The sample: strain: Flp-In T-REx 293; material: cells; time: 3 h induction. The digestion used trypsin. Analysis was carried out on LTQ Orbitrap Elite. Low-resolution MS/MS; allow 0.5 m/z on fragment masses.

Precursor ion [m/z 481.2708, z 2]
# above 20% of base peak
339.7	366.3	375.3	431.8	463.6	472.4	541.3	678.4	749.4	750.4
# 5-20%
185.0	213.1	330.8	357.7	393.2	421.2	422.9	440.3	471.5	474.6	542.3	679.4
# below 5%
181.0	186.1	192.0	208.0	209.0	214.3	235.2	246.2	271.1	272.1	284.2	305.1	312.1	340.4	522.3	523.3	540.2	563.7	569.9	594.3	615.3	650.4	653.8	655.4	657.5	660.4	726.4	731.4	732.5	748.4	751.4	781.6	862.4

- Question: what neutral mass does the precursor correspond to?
  Subtract 1.00728 from the m/z and multiply the result by 2: 960.527 Da.

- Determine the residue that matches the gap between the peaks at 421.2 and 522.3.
  A gap of 101.1 fits threonine (T), residue mass 101.0.

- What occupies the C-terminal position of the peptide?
  Arginine, i.e. R.

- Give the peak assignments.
  y1 +R[Label:13C(6)] at 181.0 | y2 +M at 312.1 | y3 +Q at 440.3 | y4 +T at 541.3 | y4++ at 271.1 | y5 +H at 678.4 | y5++ at 339.7 | y6 +A at 749.4 | y6++ at 375.3 | y7++ +I at 431.8 | b2 +VI at 213.1 | b3 +A at 284.2 | b4 +H at 421.2 | b5 +T at 522.3 | b6 +Q at 650.4 | y5-H2O at 660.4 | y5-H2O++ at 330.8 | y6-H2O at 731.4 | y6-H2O++ at 366.3 | y7-H2O++ at 422.9 | a2 at 185.0 | a4 at 393.2 | p-H2O++ at 472.4 | y4 iso1 at 542.3 | y5 iso1 at 679.4 | y6-H2O iso1 at 732.5 | y6 iso1 at 750.4

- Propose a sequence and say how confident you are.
  VIAHTQMR[Label:13C(6)]
Certainty: near certain
Alternatives: none found

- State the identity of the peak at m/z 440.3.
  That peak, m/z 440.3, is y3: the last 3 residues (QMR), charge 1+.

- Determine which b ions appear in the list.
  b2, b3, b4, b5 and b6.

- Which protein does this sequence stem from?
  Large ribosomal subunit protein uL3 (RPL3, P39023), residues 162 to 169.